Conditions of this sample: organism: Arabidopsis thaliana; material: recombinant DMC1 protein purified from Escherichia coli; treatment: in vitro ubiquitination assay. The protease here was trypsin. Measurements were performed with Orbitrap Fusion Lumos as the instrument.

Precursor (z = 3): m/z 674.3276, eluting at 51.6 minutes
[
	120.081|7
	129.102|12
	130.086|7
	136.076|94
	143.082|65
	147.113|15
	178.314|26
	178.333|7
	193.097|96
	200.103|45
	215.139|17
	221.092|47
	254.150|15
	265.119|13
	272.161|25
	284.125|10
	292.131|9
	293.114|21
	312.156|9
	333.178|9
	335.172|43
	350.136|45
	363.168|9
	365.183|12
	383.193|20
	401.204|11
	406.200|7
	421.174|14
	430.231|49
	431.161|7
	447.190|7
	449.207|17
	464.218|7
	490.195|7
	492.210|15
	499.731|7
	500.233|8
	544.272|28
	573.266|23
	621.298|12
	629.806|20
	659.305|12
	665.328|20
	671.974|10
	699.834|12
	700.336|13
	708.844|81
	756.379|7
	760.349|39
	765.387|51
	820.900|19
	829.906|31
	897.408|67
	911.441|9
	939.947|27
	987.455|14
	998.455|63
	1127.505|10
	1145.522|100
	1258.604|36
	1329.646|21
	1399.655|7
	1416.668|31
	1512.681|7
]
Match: AAGYEISAIFTHTDNPGEK, probability 0.99
Modified residues: none
Molecular formula: C89H133N23O31
Calculated mass: 2019.9538 Da
Error: +3.6 ppm
Matched intensity: 91%
Cleavages seen: 16 of 18
Neutral mass: 2019.961 Da
Peptide ends: one end was not made by the enzyme
Peaks accounted for:
  120.08 immonium F
  129.10 y_1-18
  130.09 y_1-17
  136.08 immonium Y
  143.08 b_2
  147.11 y_1
  193.10 internal GY-28
  200.10 b_3
  221.09 internal GY
  254.15 internal ISA-18
  265.12 internal YE-28
  272.16 internal ISA
  284.13 internal PGE
  292.13 internal AGY
  293.11 internal YE
  333.18 y_3
  335.17 a_4
  350.14 internal GYE
  363.17 b_4
  401.20 internal EISA
  406.20 internal YEI
  421.17 internal AGYE
  430.23 y_4
  449.21 y_8^2
  464.22 a_5
  492.21 b_5
  499.73 y_9^2
  500.23 y_9^2 isotope
  544.27 y_5
  573.27 y_10^2
  621.30 y_11-17^2
  629.81 y_11^2
  659.31 y_6
  665.33 y_12^2
  699.83 y_13-18^2
  700.34 y_13-17^2
  708.84 y_13^2
  756.38 y_14-18^2
  760.35 y_7
  765.39 y_14^2
  820.90 y_15-18^2
  829.91 y_15^2
  897.41 y_8
  911.44 y_16^2
  939.95 y_17^2
  998.46 y_9
  1127.51 y_10-18
  1145.52 y_10
  1258.60 y_11
  1329.65 y_12
  1399.66 y_13-17
  1416.67 y_13